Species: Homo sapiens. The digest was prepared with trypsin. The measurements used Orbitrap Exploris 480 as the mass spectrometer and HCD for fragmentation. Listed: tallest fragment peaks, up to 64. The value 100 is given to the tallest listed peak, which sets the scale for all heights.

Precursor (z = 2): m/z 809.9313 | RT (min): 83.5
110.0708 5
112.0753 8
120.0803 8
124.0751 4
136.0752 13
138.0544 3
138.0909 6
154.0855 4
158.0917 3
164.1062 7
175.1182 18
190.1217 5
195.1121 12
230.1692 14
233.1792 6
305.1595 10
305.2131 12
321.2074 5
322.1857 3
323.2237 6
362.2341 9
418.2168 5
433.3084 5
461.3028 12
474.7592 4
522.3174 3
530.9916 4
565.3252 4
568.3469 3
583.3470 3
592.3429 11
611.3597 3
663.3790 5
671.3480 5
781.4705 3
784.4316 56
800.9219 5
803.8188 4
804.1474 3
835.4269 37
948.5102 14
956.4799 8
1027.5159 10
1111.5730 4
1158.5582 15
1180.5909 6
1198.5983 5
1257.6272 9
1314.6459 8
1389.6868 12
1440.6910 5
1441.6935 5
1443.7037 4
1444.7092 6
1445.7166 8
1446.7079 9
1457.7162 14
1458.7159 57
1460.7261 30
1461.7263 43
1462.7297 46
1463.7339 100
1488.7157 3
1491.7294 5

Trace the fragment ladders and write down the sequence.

The precursor sits at m/z 809.9313 with charge 2+, so the neutral mass is 1617.848 Da.

Take water plus a proton (19.018) as the start and read the y series from the C-terminus:
y1 175.1182: +156.1004 = R
y2 322.1857: +147.0675 = F
y(n) 671.3480: +349.1623 = a mass that would fit W + Y
y(n) 784.4316: +113.0836 = L/I
y(n) 956.4799: +172.0483 = a mass that would fit D + G
y(n) 1027.5159: +71.0360 = A
y(n) 1158.5582: +131.0423 = M
y(n) 1257.6272: +99.0690 = V
Gap between the last y ion and the whole peptide (MH+): 361.23 = G with the terminal +304.21

From a start of one proton (1.007), the b ions read from the N-terminal end:
b1 362.2341: +361.2268 = G with the terminal +304.21
b2 461.3028: +99.0687 = V
b3 592.3429: +131.0401 = M
b4 663.3790: +71.0361 = A
b6 835.4269: +172.0479 = a mass that would fit D + G
b7 948.5102: +113.0833 = L/I
b8 1111.5730: +163.0628 = Y
b9 1198.5983: +87.0253 = S
From the last b ion to the whole peptide (MH+ - H2O): 402.25 = an unresolved gap

Across the two ladders, b 1198.5983 to the complement of y 322.1857: 99.08 = V

From these steps alone: (+304.21)-GVMA<172.0479>LYSVFR. I and L are not distinguished.

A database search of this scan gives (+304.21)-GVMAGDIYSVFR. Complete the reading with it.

GD accounts for the 172.0479 gap (calc. 172.048).
The whole peptide comes to 1617.851 Da, against 1617.848 measured.

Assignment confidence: 99%
Assigned peaks:
- 120.0803: imm F
- 136.0752: imm Y
- 158.0917: y1-17
- 175.1182: y1
- 305.1595: y2-17
- 305.2131: cleaved tag
- 322.1857: y2
- 362.2341: b1
- 433.3084: a2
- 461.3028: b2
- 592.3429: b3
- 663.3790: b4
- 671.3480: y5
- 784.4316: y6
- 800.9219: precursor-18^2
- 835.4269: b6
- 948.5102: b7
- 956.4799: y8
- 1027.5159: y9
- 1111.5730: b8
- 1158.5582: y10
- 1180.5909: b9-18
- 1198.5983: b9
- 1257.6272: y11